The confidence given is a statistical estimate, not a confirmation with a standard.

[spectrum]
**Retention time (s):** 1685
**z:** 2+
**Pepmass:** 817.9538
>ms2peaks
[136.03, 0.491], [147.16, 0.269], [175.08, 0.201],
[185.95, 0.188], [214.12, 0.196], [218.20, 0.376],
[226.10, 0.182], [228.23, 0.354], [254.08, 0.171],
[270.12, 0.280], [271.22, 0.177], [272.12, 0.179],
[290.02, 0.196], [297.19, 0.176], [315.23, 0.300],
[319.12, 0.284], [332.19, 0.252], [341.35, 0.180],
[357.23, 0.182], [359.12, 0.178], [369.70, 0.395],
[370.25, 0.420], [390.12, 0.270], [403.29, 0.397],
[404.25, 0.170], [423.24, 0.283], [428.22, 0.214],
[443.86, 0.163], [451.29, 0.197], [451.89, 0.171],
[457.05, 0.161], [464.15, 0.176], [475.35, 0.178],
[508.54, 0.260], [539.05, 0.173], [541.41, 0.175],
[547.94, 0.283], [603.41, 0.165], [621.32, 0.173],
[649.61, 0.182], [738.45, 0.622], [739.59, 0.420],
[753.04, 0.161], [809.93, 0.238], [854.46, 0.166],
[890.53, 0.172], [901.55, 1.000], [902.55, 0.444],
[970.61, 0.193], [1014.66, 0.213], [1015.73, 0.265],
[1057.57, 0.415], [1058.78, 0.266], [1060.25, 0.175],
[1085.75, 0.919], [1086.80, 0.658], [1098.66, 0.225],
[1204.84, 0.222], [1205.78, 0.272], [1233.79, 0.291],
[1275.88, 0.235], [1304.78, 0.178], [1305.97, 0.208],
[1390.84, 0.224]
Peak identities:
m/z 901.55: b(9)
m/z 1085.75: b(11)
m/z 1086.80: b(11) M+1
m/z 738.45: b(8)
m/z 136.03: imm(Y)
m/z 902.55: b(9) M+1
m/z 370.25: b(4)
m/z 403.29: y(4)
m/z 369.70: b(8)²⁺
m/z 218.20: y(2)
m/z 315.23: y(3)-NH3
m/z 147.16: y(1)
m/z 332.19: y(3)
m/z 1014.66: b(10)
m/z 451.29: b(9)²⁺
m/z 214.12: b(3)
m/z 621.32: y(6)
m/z 603.41: y(6)-H2O
Leading candidate: AAARPVTAYIAFANAK (99%)
Precursor mass error: -0.6 ppm | Share of listed intensity explained: 43% | Backbone bonds with an ion: 10 of 15 | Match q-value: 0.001 | Organism: Chlamydomonas reinhardtii | Neutral mass: 1633.893 Da | Order not shown by the fragments: P5-A8

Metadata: Species: Chlamydomonas reinhardtii. Conditions of this sample: material: cells; genotype: expressing Venus-3xFLAG-tagged chloroplast protein; treatment: anti-FLAG affinity purification; medium: TP medium, air bubbling, 150 umol photons m-2 s-1 light; extract: FLAG pull-down eluate, in-gel tryptic digest. Proteins were cut into peptides with trypsin. Instrument = Orbitrap Fusion Lumos. Fragment masses are of low resolution, good to about 0.5 m/z.